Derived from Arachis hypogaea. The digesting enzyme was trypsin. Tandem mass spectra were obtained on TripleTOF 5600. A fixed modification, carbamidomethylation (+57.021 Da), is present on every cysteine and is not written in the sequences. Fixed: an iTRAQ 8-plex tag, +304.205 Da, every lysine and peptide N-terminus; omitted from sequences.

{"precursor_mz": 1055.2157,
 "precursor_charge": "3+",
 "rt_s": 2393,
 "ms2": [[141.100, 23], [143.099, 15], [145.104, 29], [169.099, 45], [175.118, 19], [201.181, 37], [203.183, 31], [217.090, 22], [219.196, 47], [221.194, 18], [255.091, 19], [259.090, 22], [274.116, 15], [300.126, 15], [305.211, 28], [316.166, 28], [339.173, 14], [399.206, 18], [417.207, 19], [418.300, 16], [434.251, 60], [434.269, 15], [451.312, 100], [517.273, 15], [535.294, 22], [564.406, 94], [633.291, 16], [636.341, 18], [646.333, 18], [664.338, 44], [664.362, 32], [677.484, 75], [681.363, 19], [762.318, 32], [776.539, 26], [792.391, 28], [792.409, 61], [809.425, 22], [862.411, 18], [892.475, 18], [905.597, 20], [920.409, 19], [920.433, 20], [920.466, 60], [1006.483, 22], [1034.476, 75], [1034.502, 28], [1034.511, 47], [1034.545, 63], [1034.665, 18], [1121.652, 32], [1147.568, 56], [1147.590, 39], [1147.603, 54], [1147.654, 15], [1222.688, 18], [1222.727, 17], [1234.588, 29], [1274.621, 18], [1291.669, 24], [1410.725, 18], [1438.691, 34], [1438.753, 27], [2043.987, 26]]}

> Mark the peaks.
141.10 (int(PA-CO)) | 169.10 (int(PA)) | 259.09 (int(EE)) | 305.21 (tag ion) | 316.17 (int(PAF)) | 417.21 (int(TPAF)) | 434.25 (b_1) | 451.31 (y_1) | 517.27 (b_2-H2O) | 535.29 (b_2) | 564.41 (y_2) | 633.29 (int(PAFTSE)) | 636.34 (a_3) | 646.33 (b_3-H2O) | 664.34 (b_3) | 677.48 (y_3) | 776.54 (y_4) | 792.41 (b_4) | 892.48 (a_5) | 905.60 (y_5) | 920.47 (b_5) | 1034.50 (b_6) | 1034.67 (y_6) | 1121.65 (y_7) | 1147.59 (b_7) | 1222.73 (y_8) | 1234.59 (b_8) | 1274.62 (b_9-NH3) | 1291.67 (b_9) | 1410.73 (a_10) | 1438.69 (b_10)

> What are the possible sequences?
ETEQQNISGFSTPAFTSEEVLLK, 99%

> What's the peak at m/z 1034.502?
The peak at m/z 1034.502 comes from b_6, that is, the first 6 residues (ETEQQN), charge 1+.

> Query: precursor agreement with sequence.
The mass error is -9.3 ppm, as the calculated m/z is 1055.2255.